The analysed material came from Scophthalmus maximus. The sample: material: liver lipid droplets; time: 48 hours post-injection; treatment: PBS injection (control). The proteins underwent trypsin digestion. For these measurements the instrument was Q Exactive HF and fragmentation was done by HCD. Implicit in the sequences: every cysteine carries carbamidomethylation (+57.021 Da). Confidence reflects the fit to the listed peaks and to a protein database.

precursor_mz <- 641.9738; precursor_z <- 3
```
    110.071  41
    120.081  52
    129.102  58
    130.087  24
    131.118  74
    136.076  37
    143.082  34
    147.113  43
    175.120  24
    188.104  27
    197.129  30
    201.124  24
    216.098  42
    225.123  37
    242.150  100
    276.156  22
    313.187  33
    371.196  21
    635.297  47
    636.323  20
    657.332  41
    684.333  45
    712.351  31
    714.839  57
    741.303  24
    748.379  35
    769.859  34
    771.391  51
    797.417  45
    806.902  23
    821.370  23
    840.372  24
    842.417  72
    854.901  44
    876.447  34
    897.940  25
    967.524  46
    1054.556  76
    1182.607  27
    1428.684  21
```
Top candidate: NTGLDSSGFEHVFVGETK
Posterior probability: 0.60
Runners-up: n/a
What each peak is: 110.07 is Imm-H | 120.08 is Imm-F | 129.10 is y1-H2O | 130.09 is y1-NH3 | 147.11 is y1 | 188.10 is a2 | 216.10 is b2 | 712.35 is y13++ | 769.86 is y14++
Probable second peptide in the scan: LQAALDMQSGIIHAAEEK (3+, m/z 642.33): 242.15 is b2 | 276.16 is y2 | 313.19 is b3 | 684.33 is y6 | 797.42 is y7 | 967.52 is y9 | 1054.56 is y10 | 1182.61 is y11 | 1428.68 is y13